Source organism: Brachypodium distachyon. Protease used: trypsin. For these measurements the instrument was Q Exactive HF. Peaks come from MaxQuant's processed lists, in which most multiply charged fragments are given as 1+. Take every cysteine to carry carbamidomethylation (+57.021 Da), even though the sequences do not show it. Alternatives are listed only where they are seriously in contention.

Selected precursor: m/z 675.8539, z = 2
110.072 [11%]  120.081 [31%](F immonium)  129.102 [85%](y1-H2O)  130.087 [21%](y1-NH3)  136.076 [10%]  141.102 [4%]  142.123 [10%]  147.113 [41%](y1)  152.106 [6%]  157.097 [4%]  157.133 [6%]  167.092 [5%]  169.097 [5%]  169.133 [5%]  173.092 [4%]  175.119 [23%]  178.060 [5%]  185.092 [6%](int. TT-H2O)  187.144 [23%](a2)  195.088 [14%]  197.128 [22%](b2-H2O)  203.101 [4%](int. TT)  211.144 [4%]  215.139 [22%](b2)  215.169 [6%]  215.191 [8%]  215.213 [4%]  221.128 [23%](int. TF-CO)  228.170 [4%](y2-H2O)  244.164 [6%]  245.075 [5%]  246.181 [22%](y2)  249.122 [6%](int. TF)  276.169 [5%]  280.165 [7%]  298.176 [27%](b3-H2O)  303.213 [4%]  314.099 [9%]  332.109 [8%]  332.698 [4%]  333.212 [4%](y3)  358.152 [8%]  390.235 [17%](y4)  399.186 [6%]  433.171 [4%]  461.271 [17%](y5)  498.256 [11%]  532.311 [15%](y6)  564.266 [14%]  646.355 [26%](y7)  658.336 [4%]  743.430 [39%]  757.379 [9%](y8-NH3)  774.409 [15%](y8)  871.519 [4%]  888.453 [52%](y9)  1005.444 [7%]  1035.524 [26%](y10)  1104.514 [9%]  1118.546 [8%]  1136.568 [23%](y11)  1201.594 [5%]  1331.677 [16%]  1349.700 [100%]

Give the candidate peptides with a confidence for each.
* LTTFNQNAAGSVK (99%)

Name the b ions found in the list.
b2.

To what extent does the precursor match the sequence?
Error in ppm: -0.5 (calculated m/z 675.8542).